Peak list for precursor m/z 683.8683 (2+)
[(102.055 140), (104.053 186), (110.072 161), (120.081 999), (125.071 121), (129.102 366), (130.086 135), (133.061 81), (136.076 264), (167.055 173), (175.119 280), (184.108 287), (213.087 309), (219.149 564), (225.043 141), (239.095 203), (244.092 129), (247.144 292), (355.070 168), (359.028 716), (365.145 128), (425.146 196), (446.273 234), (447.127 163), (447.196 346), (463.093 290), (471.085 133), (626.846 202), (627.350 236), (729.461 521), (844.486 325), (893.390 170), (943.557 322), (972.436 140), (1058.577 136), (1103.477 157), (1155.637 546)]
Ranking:
#1 NPPDVDGLIGTIR (99%)
Elemental formula: C59H99N17O20; Precursor mass error: -2.3 ppm; Neutral mass: 1365.722 Da
Peak annotations:
1155.637 → y11
729.461 → y7
844.486 → y8
943.557 → y9
184.108 → a2
175.119 → y1
627.350 → y12++ 13C
446.273 → y4
626.846 → y12++
1058.577 → y10

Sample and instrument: The sample was taken from Rattus norvegicus. Experimental condition: method: nanoLC-MS/MS, data-dependent acquisition, label-free. Proteins were digested with trypsin.